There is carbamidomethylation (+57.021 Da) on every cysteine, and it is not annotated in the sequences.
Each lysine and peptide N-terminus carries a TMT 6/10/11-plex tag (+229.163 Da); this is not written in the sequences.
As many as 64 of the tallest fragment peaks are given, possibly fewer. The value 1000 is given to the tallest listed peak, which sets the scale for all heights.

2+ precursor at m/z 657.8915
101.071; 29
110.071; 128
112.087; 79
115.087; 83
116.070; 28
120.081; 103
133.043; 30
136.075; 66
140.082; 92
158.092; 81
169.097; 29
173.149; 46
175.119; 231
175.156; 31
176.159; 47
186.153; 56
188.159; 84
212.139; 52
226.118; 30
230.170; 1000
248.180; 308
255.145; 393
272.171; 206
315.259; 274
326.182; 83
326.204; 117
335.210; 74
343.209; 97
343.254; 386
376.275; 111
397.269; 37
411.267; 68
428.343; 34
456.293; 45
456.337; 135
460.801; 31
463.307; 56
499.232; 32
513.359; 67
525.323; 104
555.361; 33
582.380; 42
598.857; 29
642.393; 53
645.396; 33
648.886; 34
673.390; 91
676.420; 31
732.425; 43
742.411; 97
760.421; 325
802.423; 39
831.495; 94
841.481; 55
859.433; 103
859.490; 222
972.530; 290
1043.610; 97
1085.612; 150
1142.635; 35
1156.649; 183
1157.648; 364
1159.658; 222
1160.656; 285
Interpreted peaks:
ion	m/z
y1	175.119
y2	272.171
y3	343.209
y4	456.293
y5	555.361
y6	642.393
y7	802.423
y9	972.530
b1	343.254
b2	456.337
b3	513.359
b4	673.390
b5	760.421
b6	859.490
b8	1043.610
y1-NH3	158.092
y2-NH3	255.145
y3-NH3	326.182
b5-H2O	742.411
b6-H2O	841.481
a1	315.259
a2	428.343
a4	645.396
a5	732.425
a6	831.495
prec-H2O^2+	648.886
internal-AP	169.097
immonium R-NH3	112.087
immonium C(cam)	133.043
whole tag	230.170
Possible sequences:
  LLGCSVLAPR, 99%
Modifications: only the fixed ones; Theoretical neutral mass: 1313.7692 Da; Precursor mass error: -0.6 ppm; Intensity explained: 59%; Cleavages seen: 9 of 9; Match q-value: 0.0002; Source protein: Carboxypeptidase Z (Cpz, Q8R4V4); Protein positions: 104-113; Species: Mus musculus; Order not fixed by the main ion series: none

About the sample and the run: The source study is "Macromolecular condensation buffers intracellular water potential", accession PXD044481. The sample was taken from Mus musculus. Sample conditions: material: primary lung fibroblasts; tmt channels: control, hypoosmotic, hyperosmotic, low temperature, high temperature (duplicates) mixed in one run. Proteins were digested with trypsin. Data were collected with HCD fragmentation on Q Exactive.